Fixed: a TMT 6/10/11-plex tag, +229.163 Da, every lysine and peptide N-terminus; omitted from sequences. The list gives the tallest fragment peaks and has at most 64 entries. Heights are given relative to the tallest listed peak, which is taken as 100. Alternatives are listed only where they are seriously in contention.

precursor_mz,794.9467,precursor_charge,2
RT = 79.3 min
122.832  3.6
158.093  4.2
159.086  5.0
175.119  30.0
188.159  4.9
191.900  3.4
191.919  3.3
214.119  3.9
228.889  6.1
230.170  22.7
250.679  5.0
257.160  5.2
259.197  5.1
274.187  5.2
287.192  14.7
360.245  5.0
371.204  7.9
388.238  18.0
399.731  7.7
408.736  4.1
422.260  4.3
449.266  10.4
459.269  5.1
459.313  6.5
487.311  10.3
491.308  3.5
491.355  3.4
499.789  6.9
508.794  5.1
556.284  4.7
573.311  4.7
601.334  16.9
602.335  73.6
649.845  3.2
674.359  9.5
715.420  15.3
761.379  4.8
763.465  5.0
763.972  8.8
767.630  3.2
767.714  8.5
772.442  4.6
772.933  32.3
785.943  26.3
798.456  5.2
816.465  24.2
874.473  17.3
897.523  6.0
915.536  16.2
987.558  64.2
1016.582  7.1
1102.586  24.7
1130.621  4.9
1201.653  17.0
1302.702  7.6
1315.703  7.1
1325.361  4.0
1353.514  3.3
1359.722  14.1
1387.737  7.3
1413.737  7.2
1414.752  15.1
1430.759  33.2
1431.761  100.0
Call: GTVDLTVTNANVR
Est. probability: 99%
Modifications: only the fixed ones | Molecular formula: C64[13C]4H118N19[15N]O23 | Monoisotopic mass: 1587.8783 Da | Bonds covered: 12 of 12 | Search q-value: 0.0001 | Order taken from the database: none
Fragment annotation:
122.832  3.6 "?"
158.093  4.2 "y1-NH3"
159.086  5.0 "?"
175.119  30.0 "y1"
188.159  4.9 "?"
191.900  3.4 "?"
191.919  3.3 "?"
214.119  3.9 "internal NV"
228.889  6.1 "?"
230.170  22.7 "whole tag"
250.679  5.0 "?"
257.160  5.2 "y2-NH3"
259.197  5.1 "a1"
274.187  5.2 "y2"
287.192  14.7 "b1"
360.245  5.0 "a2"
371.204  7.9 "y3-NH3"
388.238  18.0 "b2"
399.731  7.7 "?"
408.736  4.1 "?"
422.260  4.3 "?"
449.266  10.4 "?"
459.269  5.1 "y4"
459.313  6.5 "a3"
487.311  10.3 "b3"
491.308  3.5 "?"
491.355  3.4 "?"
499.789  6.9 "?"
508.794  5.1 "?"
556.284  4.7 "y5-NH3"
573.311  4.7 "y5"
601.334  16.9 "y11²⁺"
602.335  73.6 "b4"
649.845  3.2 "?"
674.359  9.5 "y6"
715.420  15.3 "b5"
761.379  4.8 "?"
763.465  5.0 "?"
763.972  8.8 "?"
767.630  3.2 "?"
767.714  8.5 "?"
772.442  4.6 "?"
772.933  32.3 "?"
785.943  26.3 "p-H2O²⁺"
798.456  5.2 "b6-H2O"
816.465  24.2 "b6"
874.473  17.3 "y8"
897.523  6.0 "b7-H2O"
915.536  16.2 "b7"
987.558  64.2 "y9"
1016.582  7.1 "b8"
1102.586  24.7 "y10"
1130.621  4.9 "b9"
1201.653  17.0 "b10"
1302.702  7.6 "y12"
1315.703  7.1 "b11"
1325.361  4.0 "?"
1353.514  3.3 "?"
1359.722  14.1 "?"
1387.737  7.3 "?"
1413.737  7.2 "?"
1414.752  15.1 "?"
1430.759  33.2 "?"
1431.761  100.0 "?"

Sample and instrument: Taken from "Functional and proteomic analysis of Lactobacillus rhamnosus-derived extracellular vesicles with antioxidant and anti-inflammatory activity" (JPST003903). Sample species: Lacticaseibacillus rhamnosus. Experimental condition: strain: BS-Pro-8 (KCTC 15876BP); material: bacterial vesicles (extracellular vesicles and cell-derived vesicles, pooled); method: TMT 6-plex, nano-LC C18, Orbitrap Exploris 480; tmt channels: extracellular vesicles and cell-derived vesicles. Enzyme used for proteolysis: trypsin. Fragmentation was carried out by HCD.